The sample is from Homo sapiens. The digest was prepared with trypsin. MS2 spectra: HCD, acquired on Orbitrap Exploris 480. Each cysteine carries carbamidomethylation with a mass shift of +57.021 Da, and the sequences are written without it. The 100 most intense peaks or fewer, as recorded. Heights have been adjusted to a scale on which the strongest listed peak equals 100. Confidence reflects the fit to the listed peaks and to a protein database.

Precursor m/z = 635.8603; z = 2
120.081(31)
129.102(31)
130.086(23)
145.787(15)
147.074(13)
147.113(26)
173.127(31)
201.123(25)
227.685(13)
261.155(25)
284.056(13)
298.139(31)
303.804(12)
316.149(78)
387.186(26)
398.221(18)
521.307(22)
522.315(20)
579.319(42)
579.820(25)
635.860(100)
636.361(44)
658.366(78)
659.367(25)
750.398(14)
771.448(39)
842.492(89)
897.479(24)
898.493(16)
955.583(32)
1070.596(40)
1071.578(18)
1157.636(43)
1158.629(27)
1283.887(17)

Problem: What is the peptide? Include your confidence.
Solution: {"LSDLALHFLNK": 0.99}

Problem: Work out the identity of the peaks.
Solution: 147.113: y1, 261.155: y2, 521.307: y4, 658.366: y5, 771.448: y6, 842.492: y7, 955.583: y8, 1070.596: y9, 1157.636: y10, 579.319: y10(2+), 201.123: b2, 316.149: b3, 897.479: b8, 129.102: y1-H2O, 130.086: y1-NH3, 298.139: b3-H2O, 173.127: a2, 635.860: prec(2+), 387.186: int. SDLA, 398.221: int. LHF, 120.081: immonium F, 579.820: y10(2+)+i, 636.361: prec(2+)+i, 659.367: y5+i, 1158.629: y10+i

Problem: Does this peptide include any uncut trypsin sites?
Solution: Zero missed sites.

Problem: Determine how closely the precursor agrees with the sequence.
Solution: m/z (calc) = 635.8613; error = -1.6 ppm.

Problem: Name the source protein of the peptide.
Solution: T-complex protein 1 subunit delta (CCT4, P50991), residues 309 to 319.